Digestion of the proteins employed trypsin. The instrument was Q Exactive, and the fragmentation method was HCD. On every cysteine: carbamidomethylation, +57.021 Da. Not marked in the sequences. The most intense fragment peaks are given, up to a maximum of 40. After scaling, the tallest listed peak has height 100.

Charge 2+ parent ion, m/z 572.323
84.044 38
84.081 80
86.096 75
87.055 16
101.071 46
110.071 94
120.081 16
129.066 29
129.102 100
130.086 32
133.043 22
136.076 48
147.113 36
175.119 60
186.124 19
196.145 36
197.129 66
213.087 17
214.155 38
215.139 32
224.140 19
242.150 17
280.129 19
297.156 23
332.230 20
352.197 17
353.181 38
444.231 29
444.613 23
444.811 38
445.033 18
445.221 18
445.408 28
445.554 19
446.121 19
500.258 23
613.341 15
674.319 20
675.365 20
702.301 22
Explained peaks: 84.04: imm. E-H2O, 84.08: imm. K-NH3, 86.10: imm. L/I, 101.07: a1, 129.10: y1-H2O, 130.09: y1-NH3, 147.11: y1, 214.16: a2, 224.14: b2-H2O, 242.15: b2, 332.23: y3, 352.20: b3-H2O, 353.18: b3-NH3, 675.37: y6
Top candidate: QIQVVEDGKK, probable
Bond coverage: 4 of 9
Observed mass: 1142.631 Da
Residues the ladder does not order: Q1-I2, Q3-V4, V5-D7, G8-K9